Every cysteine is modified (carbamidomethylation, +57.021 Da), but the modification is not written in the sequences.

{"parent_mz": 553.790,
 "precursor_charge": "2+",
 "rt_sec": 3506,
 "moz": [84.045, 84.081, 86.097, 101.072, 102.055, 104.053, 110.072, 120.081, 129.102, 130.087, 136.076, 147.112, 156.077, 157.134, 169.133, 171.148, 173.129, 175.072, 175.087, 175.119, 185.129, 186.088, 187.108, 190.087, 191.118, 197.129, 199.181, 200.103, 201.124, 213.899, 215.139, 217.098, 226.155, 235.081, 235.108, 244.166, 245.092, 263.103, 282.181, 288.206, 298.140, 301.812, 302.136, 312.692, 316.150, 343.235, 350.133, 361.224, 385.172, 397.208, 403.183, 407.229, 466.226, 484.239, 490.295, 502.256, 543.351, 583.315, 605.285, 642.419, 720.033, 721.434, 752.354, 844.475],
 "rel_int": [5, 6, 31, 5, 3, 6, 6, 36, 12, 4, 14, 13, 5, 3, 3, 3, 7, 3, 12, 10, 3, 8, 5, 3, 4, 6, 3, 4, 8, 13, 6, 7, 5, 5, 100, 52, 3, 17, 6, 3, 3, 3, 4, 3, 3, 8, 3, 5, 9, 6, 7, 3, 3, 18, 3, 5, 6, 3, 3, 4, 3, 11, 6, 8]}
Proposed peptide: DFSDVTVVPK
Probability correct: 99%
Modifications: none; Elemental formula: C50H79N11O17; Share of listed intensity explained: 55%; From protein: Cytoplasmic dynein 2 intermediate chain 1 (Dync2i1, Q8C761); Protein's organism: Mus musculus; Measured neutral mass: 1105.565 Da; Residues the ladder does not order: D1-F2, T6-V7
Labelled peaks: 84.081 (imm K-NH3), 120.081 (imm F), 129.102 (y1-H2O+), 130.087 (y1-NH3+), 147.112 (y1+), 169.133 (VP-CO internal), 173.129 (VT-CO internal), 197.129 (VP internal), 201.124 (VT internal), 226.155 (y2-H2O+), 235.108 (a2+), 244.166 (y2+), 245.092 (b2-H2O+), 263.103 (b2+), 298.140 (DVT-H2O internal), 302.136 (SDV internal), 316.150 (DVT internal), 343.235 (y3+), 350.133 (b3+), 403.183 (SDVT internal), 543.351 (y5+), 642.419 (y6+), 844.475 (y8+)

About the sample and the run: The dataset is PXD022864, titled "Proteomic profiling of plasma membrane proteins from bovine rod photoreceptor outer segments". The study's record names Bos taurus and Mus musculus. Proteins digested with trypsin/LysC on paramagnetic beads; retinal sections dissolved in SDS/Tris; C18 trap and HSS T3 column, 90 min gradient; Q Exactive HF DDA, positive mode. Proteins were cut into peptides with trypsin. Setup: Q Exactive HF, HCD.